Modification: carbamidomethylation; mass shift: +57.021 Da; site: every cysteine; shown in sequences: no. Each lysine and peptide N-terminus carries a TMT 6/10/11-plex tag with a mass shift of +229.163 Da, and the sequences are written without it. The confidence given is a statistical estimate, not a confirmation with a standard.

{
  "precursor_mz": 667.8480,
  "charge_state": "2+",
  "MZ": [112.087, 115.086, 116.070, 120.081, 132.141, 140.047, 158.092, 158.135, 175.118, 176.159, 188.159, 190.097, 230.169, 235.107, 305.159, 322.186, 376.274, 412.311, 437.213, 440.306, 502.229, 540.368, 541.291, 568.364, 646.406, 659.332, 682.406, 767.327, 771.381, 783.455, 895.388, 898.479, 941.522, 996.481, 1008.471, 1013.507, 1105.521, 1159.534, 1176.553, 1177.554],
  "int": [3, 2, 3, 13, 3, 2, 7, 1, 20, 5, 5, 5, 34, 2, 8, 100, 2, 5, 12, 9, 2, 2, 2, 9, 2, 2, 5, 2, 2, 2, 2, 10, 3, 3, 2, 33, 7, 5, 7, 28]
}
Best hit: PLQNTDDFR
Estimated confidence: 99%
Lower-ranked matches: none close
Monoisotopic mass: 1333.6829 Da
Share of listed intensity explained: 76%
Cleavages seen: 8 of 8
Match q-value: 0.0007
Source protein: Uncharacterized protein (NEMVEDRAFT_v1g224395, A7TA59)
Taxon: Nematostella vectensis
Specificity: one end was not made by the enzyme
Order not shown by the fragments: none
Peak annotations:
112.09 → imm(R-17)
120.08 → imm(F)
158.09 → y1-17
175.12 → y1
230.17 → whole tag
305.16 → y2-17
322.19 → y2
412.31 → a2
437.21 → y3
440.31 → b2
540.37 → a3
568.36 → b3
659.33 → precursor-17^2
682.41 → b4
767.33 → y6
783.46 → b5
895.39 → y7
898.48 → b6
996.48 → b7-17
1008.47 → y8
1013.51 → b7

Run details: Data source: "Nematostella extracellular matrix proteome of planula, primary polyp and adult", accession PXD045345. Biological source: Nematostella vectensis. Recorded for this sample: material: decellularized mesoglea (extracellular matrix). enzyme=trypsin. Spectra from Q Exactive.